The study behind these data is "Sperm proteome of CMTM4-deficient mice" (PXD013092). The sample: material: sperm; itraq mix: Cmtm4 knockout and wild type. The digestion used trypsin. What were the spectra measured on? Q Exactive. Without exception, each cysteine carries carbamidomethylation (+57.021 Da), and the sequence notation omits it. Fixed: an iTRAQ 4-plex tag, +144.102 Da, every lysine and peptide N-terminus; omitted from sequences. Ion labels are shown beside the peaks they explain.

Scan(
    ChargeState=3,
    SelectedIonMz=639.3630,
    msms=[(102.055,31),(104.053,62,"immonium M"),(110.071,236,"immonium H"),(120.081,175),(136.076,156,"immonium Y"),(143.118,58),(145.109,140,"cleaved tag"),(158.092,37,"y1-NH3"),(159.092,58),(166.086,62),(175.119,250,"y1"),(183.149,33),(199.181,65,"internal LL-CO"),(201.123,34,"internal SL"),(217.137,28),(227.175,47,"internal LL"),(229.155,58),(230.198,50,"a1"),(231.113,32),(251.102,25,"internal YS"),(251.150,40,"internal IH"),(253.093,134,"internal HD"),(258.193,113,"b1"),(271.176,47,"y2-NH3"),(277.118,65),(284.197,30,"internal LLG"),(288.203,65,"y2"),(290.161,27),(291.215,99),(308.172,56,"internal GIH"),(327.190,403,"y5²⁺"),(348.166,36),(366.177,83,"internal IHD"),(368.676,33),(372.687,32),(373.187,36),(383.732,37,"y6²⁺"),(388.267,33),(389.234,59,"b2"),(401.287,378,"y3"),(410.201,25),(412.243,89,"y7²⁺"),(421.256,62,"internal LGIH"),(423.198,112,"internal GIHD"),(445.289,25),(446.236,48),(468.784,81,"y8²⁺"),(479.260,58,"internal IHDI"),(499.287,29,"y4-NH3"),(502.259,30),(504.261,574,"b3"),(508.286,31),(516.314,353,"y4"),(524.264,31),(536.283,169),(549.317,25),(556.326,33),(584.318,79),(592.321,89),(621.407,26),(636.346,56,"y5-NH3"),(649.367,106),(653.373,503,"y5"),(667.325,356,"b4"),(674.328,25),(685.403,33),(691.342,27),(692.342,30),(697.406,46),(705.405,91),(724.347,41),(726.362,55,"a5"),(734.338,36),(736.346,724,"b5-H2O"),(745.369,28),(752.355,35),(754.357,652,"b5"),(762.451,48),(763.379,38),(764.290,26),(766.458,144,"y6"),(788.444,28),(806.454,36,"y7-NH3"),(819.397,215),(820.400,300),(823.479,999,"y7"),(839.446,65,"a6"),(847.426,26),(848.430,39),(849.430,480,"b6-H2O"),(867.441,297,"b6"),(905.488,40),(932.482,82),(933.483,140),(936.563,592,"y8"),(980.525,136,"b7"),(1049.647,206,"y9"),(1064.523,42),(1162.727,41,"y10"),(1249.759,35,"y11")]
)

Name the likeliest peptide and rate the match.
IMDYSLLLGIHDIIR [0.99]